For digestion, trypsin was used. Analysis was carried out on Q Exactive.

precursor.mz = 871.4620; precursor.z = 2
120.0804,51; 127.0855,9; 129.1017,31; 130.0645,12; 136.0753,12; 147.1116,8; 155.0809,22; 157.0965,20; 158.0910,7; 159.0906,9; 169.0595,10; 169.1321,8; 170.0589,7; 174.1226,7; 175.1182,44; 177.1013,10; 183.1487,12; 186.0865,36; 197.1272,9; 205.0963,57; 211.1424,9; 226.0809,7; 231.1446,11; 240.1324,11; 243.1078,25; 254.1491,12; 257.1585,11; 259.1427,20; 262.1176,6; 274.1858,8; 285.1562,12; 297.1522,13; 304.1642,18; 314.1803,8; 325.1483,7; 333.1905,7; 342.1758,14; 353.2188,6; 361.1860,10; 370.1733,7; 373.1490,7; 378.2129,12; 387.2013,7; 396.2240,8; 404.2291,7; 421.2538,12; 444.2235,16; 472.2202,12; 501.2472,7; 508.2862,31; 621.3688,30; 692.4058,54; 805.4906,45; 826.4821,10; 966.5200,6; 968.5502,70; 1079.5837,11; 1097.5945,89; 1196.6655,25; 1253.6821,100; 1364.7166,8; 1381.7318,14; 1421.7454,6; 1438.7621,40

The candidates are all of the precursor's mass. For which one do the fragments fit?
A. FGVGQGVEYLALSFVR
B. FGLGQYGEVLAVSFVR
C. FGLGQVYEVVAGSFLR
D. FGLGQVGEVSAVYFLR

It is A, FGVGQGVEYLALSFVR. Matched b and y ions per candidate: 16 for A, 5 for B, 2 for C and 2 for D.

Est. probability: 99%
Ions assigned:
ion	m/z
F immonium	120.08
int. GV-CO	129.10
Y immonium	136.08
int. GV	157.10
y1-NH3	158.09
y1	175.12
a2	177.10
int. GQ	186.09
b2	205.10
int. GQG	243.11
y2-NH3	257.16
y2	274.19
int. VGQ	285.16
b3	304.16
a4	333.19
int. GVGQ	342.18
b4	361.19
y3-NH3	404.23
y3	421.25
b5-NH3	472.22
y4	508.29
y5	621.37
y6	692.41
y7	805.49
y8	968.55
y9-H2O	1079.58
y9	1097.59
y10	1196.67
y11	1253.68
y12-NH3	1364.72
y12	1381.73
y13-NH3	1421.75
y13	1438.76